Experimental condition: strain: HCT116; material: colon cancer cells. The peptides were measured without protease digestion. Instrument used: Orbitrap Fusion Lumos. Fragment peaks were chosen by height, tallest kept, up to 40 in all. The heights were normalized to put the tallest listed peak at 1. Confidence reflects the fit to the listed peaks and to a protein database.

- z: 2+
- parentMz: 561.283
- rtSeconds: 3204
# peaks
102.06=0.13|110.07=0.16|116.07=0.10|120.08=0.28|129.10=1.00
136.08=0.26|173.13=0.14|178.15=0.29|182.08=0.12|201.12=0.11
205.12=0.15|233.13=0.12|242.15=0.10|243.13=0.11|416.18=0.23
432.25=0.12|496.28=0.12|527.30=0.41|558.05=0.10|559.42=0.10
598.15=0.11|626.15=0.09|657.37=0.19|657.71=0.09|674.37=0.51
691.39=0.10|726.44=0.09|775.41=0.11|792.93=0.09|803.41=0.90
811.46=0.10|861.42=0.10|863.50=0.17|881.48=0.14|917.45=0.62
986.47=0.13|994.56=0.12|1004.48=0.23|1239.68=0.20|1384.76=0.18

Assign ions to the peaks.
[(102.06, "immonium E"), (120.08, "immonium F"), (205.12, "y2"), (527.30, "b5"), (674.37, "b6"), (775.41, "a7"), (803.41, "b7"), (917.45, "b8"), (986.47, "b9-H2O"), (1004.48, "b9")]

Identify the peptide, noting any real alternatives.
RLAADFENSV (0.99)
Probably co-isolated: KLEEIIHQI (2+), giving b6 726.44, b7 863.50, y7 881.48, y8 994.56